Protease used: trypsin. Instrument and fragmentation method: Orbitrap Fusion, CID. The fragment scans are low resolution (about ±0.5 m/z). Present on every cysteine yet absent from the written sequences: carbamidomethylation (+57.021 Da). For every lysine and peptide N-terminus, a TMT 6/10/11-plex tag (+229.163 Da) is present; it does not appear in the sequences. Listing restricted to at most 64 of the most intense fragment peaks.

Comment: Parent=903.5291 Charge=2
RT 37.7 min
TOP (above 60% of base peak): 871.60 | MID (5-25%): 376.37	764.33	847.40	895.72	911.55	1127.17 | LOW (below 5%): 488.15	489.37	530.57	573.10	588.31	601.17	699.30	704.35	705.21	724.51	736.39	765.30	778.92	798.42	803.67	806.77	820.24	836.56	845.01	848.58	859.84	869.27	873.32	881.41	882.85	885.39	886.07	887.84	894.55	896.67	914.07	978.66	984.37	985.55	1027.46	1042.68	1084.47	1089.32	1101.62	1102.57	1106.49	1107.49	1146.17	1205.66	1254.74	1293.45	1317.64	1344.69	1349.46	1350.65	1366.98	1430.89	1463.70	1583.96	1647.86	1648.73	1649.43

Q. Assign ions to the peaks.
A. 376.37 y1+ +K | 588.31 y3+ +VI | 798.42 y5+ +PL | 895.72 y6+ +P | 1042.68 y7+ +M[+15.9949] | 1205.66 y8+ +Y | 488.15 b2+ +EE | 764.33 b4+ +LY | 911.55 b5+ +M[+15.9949] | 736.39 a4+ | 765.30 b4+ iso1 | 896.67 y6+ iso1

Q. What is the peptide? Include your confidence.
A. EELYM[+15.9949]PPLVIK (confident, 99%)